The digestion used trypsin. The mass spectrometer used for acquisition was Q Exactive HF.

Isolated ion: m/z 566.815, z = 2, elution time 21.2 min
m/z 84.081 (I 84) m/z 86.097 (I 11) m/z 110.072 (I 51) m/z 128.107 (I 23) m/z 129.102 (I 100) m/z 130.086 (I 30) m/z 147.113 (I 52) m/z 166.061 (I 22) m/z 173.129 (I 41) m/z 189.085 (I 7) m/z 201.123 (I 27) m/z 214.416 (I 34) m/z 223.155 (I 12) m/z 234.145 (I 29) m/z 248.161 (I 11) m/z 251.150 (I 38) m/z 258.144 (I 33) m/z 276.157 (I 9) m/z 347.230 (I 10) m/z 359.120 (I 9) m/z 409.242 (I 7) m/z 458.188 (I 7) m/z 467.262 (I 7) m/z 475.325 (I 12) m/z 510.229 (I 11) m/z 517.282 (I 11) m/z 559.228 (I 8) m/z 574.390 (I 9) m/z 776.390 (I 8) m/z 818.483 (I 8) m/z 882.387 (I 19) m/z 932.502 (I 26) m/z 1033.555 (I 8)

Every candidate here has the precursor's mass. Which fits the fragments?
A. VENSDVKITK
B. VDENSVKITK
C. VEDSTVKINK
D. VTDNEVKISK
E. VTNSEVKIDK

VTDNEVKISK, option D. b and y ions with a match: 4 for A, 5 for B, 3 for C, 11 for D and 5 for E.

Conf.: 99%
Annotation:
- 84.081: imm. K-NH3
- 86.097: imm. L/I
- 129.102: y1-H2O
- 130.086: y1-NH3
- 147.113: y1
- 173.129: a2
- 201.123: b2
- 234.145: y2
- 347.230: y3
- 359.120: internal DNE
- 409.242: y7^2+
- 458.188: internal DNEV
- 475.325: y4
- 517.282: y9^2+
- 559.228: b5
- 574.390: y5
- 932.502: y8
- 1033.555: y9